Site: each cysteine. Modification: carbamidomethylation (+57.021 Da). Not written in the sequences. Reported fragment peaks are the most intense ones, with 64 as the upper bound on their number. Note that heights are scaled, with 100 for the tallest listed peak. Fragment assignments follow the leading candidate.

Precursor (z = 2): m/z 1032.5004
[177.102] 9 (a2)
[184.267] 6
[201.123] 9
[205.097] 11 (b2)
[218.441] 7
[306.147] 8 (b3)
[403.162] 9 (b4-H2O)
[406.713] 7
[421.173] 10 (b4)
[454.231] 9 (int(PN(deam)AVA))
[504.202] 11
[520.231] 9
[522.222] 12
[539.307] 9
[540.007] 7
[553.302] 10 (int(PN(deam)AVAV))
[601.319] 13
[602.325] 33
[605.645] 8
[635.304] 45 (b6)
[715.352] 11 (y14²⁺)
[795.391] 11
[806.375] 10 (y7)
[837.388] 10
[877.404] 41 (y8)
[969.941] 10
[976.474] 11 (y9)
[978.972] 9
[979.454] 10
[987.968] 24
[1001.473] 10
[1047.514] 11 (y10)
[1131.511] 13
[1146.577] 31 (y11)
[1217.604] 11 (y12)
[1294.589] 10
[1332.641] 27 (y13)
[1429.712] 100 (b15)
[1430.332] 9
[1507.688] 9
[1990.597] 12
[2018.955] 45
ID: GFTDITPN(deam)AVAVAGNPEDFK
Certainty: 0.95
Elemental formula: C92H138N22O32
Mass error: +0.7 ppm
Explained intensity: 54%
Backbone bonds with an ion: 12 of 19
Measured neutral mass: 2062.986 Da
Stretches of unproven order: G1-F2, I5-T6, G14-N15, P16-K20

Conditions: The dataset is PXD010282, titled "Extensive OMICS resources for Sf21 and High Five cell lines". Species listed for the study: Spodoptera frugiperda and Trichoplusia ni. Conditions of this sample: strain: High Five; material: cells; extract: tryptic peptides, high pH reversed-phase prefractionated; method: MaxQuant Andromeda peak list, HCD FTMS. Cleaved with trypsin. The peak lists were processed by MaxQuant, which moves fragments of known charge to their 1+ m/z.